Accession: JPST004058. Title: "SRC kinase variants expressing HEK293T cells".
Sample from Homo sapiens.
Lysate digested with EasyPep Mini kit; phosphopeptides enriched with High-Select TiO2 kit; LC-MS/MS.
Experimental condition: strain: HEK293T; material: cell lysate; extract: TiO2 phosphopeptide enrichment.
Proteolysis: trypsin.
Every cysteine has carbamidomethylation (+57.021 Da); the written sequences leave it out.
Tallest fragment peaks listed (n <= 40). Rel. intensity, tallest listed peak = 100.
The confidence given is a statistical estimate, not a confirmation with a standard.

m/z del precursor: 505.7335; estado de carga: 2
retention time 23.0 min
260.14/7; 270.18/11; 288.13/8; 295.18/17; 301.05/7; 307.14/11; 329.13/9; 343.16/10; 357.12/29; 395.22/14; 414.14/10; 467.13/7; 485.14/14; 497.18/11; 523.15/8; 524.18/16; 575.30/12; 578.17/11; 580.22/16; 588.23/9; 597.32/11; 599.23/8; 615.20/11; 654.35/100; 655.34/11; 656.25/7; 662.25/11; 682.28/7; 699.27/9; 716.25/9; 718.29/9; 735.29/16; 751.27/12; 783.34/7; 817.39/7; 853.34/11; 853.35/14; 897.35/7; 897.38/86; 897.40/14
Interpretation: LY(ph)GTTTFK
Confidence: 0.99
Modified residues: phosphorylation on Y2
Elemental formula: C44H68N9O16P
Theoretical neutral mass: 1009.4522 Da
Precursor error: +0.3 ppm
Bonds covered: 4 of 7
Neutral mass: 1009.452 Da
Residues the ladder does not order: T6-K8
Matched peaks: 329.13 (a2+), 357.12 (b2+), 395.22 (y3+), 414.14 (b3+), 497.18 (b4-H2O+), 597.32 (y5+), 654.35 (y6+), 699.27 (b6-H2O+), 897.38 (y7+)